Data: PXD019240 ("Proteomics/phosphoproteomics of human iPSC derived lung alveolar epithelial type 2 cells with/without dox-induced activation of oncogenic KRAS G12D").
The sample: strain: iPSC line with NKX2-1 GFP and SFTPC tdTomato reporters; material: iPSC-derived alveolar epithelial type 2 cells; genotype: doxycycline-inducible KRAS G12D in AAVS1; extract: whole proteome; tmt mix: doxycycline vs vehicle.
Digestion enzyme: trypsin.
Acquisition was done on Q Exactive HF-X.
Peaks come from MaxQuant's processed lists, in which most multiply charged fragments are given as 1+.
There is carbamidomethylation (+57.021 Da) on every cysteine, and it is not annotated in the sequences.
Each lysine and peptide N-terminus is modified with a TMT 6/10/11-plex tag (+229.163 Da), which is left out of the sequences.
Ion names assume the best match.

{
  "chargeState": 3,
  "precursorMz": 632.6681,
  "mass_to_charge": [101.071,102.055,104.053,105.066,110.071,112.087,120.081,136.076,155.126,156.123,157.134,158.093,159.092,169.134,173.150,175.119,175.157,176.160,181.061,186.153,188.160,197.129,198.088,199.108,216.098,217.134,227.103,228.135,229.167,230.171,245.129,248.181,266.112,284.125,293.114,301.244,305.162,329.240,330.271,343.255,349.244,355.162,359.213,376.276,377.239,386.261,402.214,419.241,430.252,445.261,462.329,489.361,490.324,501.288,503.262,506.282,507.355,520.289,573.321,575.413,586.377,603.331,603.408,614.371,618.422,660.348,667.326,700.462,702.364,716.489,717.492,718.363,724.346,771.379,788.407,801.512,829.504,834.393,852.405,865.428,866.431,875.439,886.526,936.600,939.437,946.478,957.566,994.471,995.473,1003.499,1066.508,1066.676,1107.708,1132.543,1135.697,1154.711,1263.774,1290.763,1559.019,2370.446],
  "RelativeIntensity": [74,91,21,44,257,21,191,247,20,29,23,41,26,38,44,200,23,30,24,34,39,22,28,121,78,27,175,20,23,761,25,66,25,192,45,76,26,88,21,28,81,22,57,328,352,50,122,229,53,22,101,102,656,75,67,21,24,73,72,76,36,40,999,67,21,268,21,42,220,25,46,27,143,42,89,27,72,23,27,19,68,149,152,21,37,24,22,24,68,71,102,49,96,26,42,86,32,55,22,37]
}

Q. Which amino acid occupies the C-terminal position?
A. Arginine, i.e. R.

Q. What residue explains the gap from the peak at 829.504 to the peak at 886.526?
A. The step is 57.022; glycine (G) has residue mass 57.021 and matches it.

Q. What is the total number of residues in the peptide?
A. Length: 15 residues.

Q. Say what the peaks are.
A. 175.119 -> y1, 419.241 -> y3, 520.289 -> y4, 667.326 -> y5, 724.346 -> y6, 852.405 -> y7, 939.437 -> y8, 377.239 -> b1, 490.324 -> b2, 603.408 -> b3, 700.462 -> b4, 829.504 -> b5, 886.526 -> b6, 957.566 -> b7, 158.093 -> y1-NH3, 305.162 -> y2-NH3, 402.214 -> y3-NH3, 503.262 -> y4-NH3, 660.348 -> y6-CH4SO, 788.407 -> y7-CH4SO, 834.393 -> y7-H2O, 875.439 -> y8-CH4SO, 946.478 -> y9-CH4SO, 1003.499 -> y10-CH4SO, 1132.543 -> y11-CH4SO, 349.244 -> a1, 462.329 -> a2, 575.413 -> a3, 801.512 -> a5, 198.088 -> internal-SQ-H2O, 199.108 -> internal-TP, 216.098 -> internal-SQ, 217.134 -> internal-PF-CO, 227.103 -> internal-PE, 245.129 -> internal-PF, 266.112 -> internal-PEG-H2O, 284.125 -> internal-PEG, 355.162 -> internal-PEGA, 101.071 -> Imm-Q, 102.055 -> Imm-E, 104.053 -> Imm-M, 112.087 -> Imm-R-NH3, 120.081 -> Imm-F, 230.171 -> intact tag

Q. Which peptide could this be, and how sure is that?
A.
1. FILPEGASQGM[Oxidation]TPFR (confidence 0.99)

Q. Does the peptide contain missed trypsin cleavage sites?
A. Zero.

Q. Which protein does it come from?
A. Microtubule-actin cross-linking factor 1, isoforms 6/7 (MACF1, O94854), residues 3329 to 3343.

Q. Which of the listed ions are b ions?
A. b1, b2, b3, b4, b5, b6 and b7.

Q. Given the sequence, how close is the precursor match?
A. That is an error of +0.6 ppm, since the calculated m/z is 632.6677.